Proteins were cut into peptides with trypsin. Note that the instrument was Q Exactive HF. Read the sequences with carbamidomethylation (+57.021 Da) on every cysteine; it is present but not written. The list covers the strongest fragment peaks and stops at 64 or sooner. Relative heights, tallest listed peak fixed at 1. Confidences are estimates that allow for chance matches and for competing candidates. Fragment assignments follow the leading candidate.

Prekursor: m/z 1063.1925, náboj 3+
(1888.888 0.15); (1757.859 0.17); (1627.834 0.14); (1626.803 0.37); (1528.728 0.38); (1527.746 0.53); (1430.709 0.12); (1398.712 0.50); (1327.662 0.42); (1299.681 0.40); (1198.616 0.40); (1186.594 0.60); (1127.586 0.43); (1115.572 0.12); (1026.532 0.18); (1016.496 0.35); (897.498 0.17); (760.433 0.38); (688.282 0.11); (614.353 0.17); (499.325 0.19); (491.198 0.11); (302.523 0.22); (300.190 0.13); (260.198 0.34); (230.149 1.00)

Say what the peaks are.
230.149 = int(TK) | 260.198 = y2 | 300.190 = b3 | 491.198 = int(MMVE) | 499.325 = b5 | 614.353 = b6 | 760.433 = y6 | 897.498 = y7 | 1016.496 = b10 | 1026.532 = y8 | 1115.572 = b11 | 1127.586 = y9 | 1186.594 = b12 | 1198.616 = y10 | 1299.681 = b13 | 1327.662 = y11 | 1398.712 = y12 | 1430.709 = b14 | 1527.746 = y13 | 1626.803 = y14 | 1757.859 = y15 | 1888.888 = y16

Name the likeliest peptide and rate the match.
VVTKADGTEDVAIMMVEAEATEHSWNLIK
Reliability: near certain, 99%